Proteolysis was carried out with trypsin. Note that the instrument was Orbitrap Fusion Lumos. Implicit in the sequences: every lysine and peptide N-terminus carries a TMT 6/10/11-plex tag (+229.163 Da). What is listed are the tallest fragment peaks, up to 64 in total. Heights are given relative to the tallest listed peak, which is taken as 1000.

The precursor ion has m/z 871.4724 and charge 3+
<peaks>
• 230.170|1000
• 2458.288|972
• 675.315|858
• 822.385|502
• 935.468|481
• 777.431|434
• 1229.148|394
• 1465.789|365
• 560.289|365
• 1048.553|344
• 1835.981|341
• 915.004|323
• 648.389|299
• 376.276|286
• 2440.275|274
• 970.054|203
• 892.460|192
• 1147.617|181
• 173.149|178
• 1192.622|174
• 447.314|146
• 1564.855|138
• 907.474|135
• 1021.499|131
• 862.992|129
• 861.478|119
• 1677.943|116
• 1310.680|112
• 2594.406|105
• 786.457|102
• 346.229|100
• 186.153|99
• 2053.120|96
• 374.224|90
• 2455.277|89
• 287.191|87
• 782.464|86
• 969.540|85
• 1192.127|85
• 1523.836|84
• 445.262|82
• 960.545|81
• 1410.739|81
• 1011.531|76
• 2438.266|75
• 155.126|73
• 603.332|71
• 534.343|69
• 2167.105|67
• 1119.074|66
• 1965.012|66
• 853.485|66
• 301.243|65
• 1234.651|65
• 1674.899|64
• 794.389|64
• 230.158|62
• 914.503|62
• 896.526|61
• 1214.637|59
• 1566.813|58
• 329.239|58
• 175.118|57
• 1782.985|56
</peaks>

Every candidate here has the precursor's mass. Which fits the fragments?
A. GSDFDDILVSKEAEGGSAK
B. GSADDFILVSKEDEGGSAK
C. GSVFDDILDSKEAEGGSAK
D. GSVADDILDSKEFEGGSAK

Answer: B
Matched b and y ion counts: 11 for A, 25 for B, 11 for C and 11 for D.

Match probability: 0.99
Assigned peaks:
230.170 → cleaved tag
675.315 → b5
822.385 → b6
935.468 → b7
777.431 → y6
1465.789 → y10
560.289 → b4
1048.553 → b8
1835.981 → b13
648.389 → y5
376.276 → y1
892.460 → y7
1147.617 → b9
447.314 → y2
1564.855 → y11
907.474 → a7
1021.499 → y8
1677.943 → y12
346.229 → a2
2053.120 → y15
374.224 → b2
287.191 → b1
445.262 → b3
960.545 → y14-H2O^2+
1011.531 → b15^2+
534.343 → y3
1119.074 → b18^2+
1965.012 → b14
1234.651 → b10
794.389 → a6